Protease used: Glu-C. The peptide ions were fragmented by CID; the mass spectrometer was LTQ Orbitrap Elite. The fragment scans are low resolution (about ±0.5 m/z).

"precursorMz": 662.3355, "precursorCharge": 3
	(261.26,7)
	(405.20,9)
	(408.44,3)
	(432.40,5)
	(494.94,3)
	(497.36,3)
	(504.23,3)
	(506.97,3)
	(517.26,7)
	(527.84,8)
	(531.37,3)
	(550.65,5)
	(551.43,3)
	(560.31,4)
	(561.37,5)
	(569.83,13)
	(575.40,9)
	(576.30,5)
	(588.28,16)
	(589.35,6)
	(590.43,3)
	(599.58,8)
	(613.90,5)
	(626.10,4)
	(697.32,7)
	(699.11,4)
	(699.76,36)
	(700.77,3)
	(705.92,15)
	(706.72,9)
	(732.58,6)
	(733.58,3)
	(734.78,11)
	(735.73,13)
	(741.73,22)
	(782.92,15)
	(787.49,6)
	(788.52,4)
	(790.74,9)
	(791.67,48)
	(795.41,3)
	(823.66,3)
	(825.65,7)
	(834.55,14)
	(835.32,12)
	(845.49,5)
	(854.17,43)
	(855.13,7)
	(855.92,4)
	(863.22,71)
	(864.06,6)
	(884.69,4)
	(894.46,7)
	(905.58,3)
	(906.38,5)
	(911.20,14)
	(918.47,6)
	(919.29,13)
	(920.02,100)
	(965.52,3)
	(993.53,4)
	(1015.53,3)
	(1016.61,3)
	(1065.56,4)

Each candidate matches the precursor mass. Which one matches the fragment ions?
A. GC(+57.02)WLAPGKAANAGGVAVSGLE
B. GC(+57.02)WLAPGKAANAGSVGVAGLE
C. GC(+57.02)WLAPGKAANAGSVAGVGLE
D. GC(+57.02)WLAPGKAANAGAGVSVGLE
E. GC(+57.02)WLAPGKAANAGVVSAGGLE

Candidate A, GC(+57.02)WLAPGKAANAGGVAVSGLE. Matching the b and y ions to the spectrum gives 19 for A, 13 for B, 13 for C, 15 for D and 13 for E.

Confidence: 99%
Peak identities:
  261.26 y2
  405.20 y4
  504.23 y5
  575.40 y6
  699.76 y16^2
  734.78 y17^2
  791.67 y18^2
  884.69 y19^2
  517.26 b4
  588.28 b5
  506.97 b10^2
  599.58 b12^2
  705.92 b15^2
  741.73 b16^2
  790.74 b17^2
  834.55 b18^2
  863.22 b19^2
  919.29 b20^2
  854.17 b19-H2O^2
  589.35 b5 13C